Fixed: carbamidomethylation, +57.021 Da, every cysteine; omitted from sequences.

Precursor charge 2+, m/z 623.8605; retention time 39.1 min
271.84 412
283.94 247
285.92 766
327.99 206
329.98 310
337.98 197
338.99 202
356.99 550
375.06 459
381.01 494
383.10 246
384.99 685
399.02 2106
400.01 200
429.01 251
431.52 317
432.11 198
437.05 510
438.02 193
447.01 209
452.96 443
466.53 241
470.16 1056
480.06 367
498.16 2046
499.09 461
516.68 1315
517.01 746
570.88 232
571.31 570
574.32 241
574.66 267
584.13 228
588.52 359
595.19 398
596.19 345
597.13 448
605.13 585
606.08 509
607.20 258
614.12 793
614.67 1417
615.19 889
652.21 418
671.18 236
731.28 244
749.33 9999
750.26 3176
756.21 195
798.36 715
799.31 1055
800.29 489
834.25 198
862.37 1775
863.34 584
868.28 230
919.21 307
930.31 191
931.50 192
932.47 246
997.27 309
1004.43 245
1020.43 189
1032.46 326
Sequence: VDGLLPPHVTAK (99%)
Mods: none | Molecular formula: C57H95N15O16 | Monoisotopic mass: 1245.7081 Da | Mass error: -1.3 ppm | Measured neutral mass: 1245.706 Da | Residues the ladder does not order: V1-D2, G3-L4, P7-K12
Explained peaks: 652.21 is y6 | 749.33 is y7 | 862.37 is y8 | 1032.46 is y10 | 516.68 is y10++ | 384.99 is b4 | 498.16 is b5 | 595.19 is b6 | 731.28 is y7-H2O | 470.16 is a5 | 614.67 is parent-H2O++ | 499.09 is b5 13C | 750.26 is y7 13C | 863.34 is y8 13C

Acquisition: The sample material stems from Rhizobium cf. leguminosarum. The sample: material: whole cell lysate; treatment: sulfoquinovose. Digestion was done with trypsin. Tandem mass spectra were obtained on LTQ Orbitrap Elite by means of CID fragmentation. Expect fragment mass errors of up to 0.5 m/z.